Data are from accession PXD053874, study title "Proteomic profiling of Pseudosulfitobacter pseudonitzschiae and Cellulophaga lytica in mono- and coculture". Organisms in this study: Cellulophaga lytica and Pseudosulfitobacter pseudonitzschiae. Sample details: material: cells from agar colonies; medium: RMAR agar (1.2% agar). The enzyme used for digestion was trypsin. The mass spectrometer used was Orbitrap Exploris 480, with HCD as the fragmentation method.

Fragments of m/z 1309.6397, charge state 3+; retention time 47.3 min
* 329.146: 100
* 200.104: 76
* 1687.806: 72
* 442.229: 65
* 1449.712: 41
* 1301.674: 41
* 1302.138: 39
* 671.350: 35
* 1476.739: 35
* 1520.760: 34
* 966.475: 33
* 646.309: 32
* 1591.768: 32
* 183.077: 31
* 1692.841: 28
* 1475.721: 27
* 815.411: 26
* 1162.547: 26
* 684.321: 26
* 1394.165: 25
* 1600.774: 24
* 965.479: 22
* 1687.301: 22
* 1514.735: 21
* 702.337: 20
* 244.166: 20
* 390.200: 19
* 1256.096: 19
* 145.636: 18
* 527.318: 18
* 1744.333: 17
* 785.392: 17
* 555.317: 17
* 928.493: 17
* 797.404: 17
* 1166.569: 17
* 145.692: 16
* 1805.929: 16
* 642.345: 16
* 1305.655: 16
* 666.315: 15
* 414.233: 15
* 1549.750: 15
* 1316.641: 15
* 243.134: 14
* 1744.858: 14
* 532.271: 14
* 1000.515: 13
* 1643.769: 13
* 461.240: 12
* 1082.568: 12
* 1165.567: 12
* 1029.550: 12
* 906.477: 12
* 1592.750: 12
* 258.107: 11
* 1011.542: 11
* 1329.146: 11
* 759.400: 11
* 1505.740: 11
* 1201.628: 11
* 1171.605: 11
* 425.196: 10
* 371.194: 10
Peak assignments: 390.20: y3+, 461.24: y4+, 532.27: y5+, 646.31: y6+, 759.40: y7+, 906.48: y8+, 1165.57: y10+, 1475.72: y13+, 965.48: y17++, 1449.71: y24++, 200.10: b2+, 329.15: b3+, 442.23: b4+, 555.32: b5+, 642.35: b6+, 371.19: y7-H2O++, 1687.81: y15-NH3+, 183.08: b2-NH3+, 425.20: b4-NH3+, 414.23: a4+, 527.32: a5+, 243.13: int(EL), 258.11: int(QE), 1166.57: y10+ 13C
Top candidate: AQELLSSTAQLEFWETYPKNDPNVMQFINAANEK [highly likely]
Molecular formula: C175H264N44O57S
Measured neutral mass: 3925.897 Da
Stretches of unproven order: A1-Q2, S7-Q10, L11-Y17, P18-D21, P22-V24, M25-Q26, N32-K34